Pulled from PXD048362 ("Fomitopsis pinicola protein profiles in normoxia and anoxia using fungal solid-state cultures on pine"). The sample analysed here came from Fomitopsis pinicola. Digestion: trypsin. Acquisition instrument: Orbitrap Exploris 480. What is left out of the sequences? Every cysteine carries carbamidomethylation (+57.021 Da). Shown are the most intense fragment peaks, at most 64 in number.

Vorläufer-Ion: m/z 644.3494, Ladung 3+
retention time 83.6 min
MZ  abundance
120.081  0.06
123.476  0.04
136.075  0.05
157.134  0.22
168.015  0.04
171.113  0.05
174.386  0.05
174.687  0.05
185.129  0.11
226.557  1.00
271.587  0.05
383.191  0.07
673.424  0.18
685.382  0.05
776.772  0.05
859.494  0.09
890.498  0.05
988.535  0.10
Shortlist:
1. AIESIQSTIEDAGGSLVIK 60%
Observed mass: 1930.026 Da
Peak assignments: y7 = 673.424, y9 = 859.494, y10 = 988.535, b2 = 185.129, b4-H2O = 383.191, a2 = 157.134